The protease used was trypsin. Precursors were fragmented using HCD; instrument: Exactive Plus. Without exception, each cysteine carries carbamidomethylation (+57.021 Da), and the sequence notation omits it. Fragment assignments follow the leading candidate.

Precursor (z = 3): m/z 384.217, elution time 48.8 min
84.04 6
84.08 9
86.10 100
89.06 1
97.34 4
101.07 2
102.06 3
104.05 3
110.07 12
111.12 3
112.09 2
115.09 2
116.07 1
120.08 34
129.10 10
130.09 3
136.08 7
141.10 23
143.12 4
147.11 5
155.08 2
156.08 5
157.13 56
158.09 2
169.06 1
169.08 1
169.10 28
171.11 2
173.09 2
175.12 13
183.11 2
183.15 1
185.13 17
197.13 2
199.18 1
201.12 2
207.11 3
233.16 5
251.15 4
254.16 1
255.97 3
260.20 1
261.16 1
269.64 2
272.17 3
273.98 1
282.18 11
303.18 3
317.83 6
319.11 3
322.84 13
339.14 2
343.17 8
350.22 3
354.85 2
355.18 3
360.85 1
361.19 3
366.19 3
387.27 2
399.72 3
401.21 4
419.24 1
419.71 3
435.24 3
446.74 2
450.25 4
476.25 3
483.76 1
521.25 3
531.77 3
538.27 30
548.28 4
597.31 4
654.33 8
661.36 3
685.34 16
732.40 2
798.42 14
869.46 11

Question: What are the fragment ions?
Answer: 156.08 (y1) | 538.27 (y4) | 269.64 (y4^2) | 685.34 (y5) | 343.17 (y5^2) | 798.42 (y6) | 399.72 (y6^2) | 869.46 (y7) | 435.24 (y7^2) | 483.76 (y8^2) | 322.84 (y8^3) | 185.13 (b2) | 282.18 (b3) | 521.25 (y4-17) | 157.13 (a2) | 141.10 (int. PA-28) | 169.10 (int. PA) | 233.16 (int. LF-28) | 254.16 (int. PR) | 261.16 (int. LF) | 84.04 (imm E-18) | 86.10 (imm L/I) | 102.06 (imm E) | 110.07 (imm H) | 112.09 (imm R-17) | 120.08 (imm F)

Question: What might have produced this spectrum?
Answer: ALPALFPREH (99%)